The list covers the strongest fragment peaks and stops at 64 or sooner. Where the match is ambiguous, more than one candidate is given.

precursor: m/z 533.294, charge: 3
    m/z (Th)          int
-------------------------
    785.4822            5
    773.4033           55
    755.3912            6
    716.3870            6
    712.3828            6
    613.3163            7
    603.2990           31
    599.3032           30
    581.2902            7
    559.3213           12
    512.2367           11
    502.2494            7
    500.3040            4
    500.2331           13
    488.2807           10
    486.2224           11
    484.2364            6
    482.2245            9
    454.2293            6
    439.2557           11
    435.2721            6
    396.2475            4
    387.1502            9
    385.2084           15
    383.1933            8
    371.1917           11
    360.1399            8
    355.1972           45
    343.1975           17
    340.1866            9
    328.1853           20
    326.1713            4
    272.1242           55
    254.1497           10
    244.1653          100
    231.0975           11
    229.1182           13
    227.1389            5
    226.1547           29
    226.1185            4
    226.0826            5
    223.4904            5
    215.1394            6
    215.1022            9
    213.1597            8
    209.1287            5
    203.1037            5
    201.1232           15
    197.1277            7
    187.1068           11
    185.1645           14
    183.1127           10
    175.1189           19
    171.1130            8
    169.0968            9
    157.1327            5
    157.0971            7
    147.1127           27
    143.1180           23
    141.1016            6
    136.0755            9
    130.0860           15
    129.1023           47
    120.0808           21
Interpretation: VGDVIDIIGLTEEPK - 0.99
Calculated monoisotopic mass: 1596.8611 Da
Intensity explained: 73%
Bond coverage: 12 of 14
Source protein: Elongation factor Tu (tuf, A0A0B6AH72)
Location: 240-254
Taxon: Priestia megaterium
Neutral mass: 1596.860 Da
Order not shown by the fragments: V1-G2, I5-D6
Fragment assignments:
mz,ion
147.1127,y1 +K
244.1653,y2 +P
187.1068,y3 2+ +E
502.2494,y4 +E
603.2990,y5 +T
716.3870,y6 +L
773.4033,y7 +G
157.0971,b2 +VG
272.1242,b3 +D
371.1917,b4 +V
599.3032,b6 +ID
712.3828,b7 +I
130.0860,y1-NH3
226.1547,y2-H2O
227.1389,y2-NH3
355.1972,y3-H2O
484.2364,y4-H2O
755.3912,y7-H2O
581.2902,b6-H2O
129.1023,a2
343.1975,a4
143.1180,IG-CO internal
171.1130,IG internal
185.1645,VI-CO internal
197.1277,LT-H2O internal
201.1232,ID-CO internal
203.1037,TE-CO internal
213.1597,VI internal
215.1022,DV internal
215.1394,LT internal
229.1182,ID internal
231.0975,TE internal
328.1853,DVI internal
360.1399,TEE internal
385.2084,GDVI internal

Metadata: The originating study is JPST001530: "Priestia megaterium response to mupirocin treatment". The sample is from Priestia megaterium NBRC 15308 = ATCC 14581. Experimental condition: strain: NBRC 15308 (ATCC 14581). The peptides come from proteins digested with trypsin. Which instrument? Q Exactive.